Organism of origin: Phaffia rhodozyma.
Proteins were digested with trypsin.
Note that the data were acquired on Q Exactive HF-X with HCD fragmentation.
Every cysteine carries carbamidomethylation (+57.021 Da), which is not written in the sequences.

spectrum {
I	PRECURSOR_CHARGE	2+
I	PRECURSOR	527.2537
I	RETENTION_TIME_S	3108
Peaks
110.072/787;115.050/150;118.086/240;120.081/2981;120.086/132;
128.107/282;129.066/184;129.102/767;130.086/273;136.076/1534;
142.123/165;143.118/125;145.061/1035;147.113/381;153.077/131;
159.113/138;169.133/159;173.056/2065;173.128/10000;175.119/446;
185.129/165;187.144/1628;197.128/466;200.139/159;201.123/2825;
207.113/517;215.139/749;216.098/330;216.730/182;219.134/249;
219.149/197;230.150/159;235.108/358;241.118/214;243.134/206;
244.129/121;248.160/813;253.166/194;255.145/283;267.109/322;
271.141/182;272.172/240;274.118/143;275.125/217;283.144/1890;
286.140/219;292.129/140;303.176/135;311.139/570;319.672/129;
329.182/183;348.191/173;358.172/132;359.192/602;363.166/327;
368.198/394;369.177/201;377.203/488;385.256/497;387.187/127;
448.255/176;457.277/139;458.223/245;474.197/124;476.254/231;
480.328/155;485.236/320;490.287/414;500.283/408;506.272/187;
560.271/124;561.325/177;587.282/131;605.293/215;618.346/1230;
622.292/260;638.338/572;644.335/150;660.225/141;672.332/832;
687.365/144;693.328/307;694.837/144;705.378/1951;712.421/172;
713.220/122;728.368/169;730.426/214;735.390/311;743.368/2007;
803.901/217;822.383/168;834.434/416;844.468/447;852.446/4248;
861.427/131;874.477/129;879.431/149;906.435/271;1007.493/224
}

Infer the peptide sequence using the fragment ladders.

From precursor m/z 527.2537 and charge 2+, the neutral mass comes to 1052.493 Da.

y ions: C-terminus first, starting mass water plus a proton (19.018):
y1 175.119: +156.101 = R
y2 272.172: +97.053 = P
y3 385.256: +113.084 = L/I
y4 500.283: +115.027 = D
y6 672.332: +172.049 = a gap (could be D + G, in either order)
y7 743.368: +71.036 = A
y8 906.435: +163.067 = Y
Taking the last y ion from MH+ leaves 147.07 = F

Together the steps give FYA[172.049]DLPR, with each open stretch written as its mass. Leu and Ile weigh the same, so both are written L.

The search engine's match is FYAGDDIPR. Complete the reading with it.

The gap of 172.049 is GD, calculated 172.048.
Total: 1052.493 Da calculated, 1052.493 Da from the precursor.

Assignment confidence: high
Fragment assignments:
immonium F: 120.08
immonium Y: 136.08
y1: 175.12
y2-NH3: 255.15
y2: 272.17
a2: 283.14
int(YAG): 292.13
b2: 311.14
y3: 385.26
y4: 500.28
y6: 672.33
y7: 743.37
y8: 906.44
Looks chimeric with: TVFSGALETK, charge 2, m/z 526.79; its peaks: y1 147.11, b2 201.12, y2 248.16, b3 348.19, y3 377.20, y4 490.29, y5 561.33, y6 618.35, y7 705.38, y8 852.45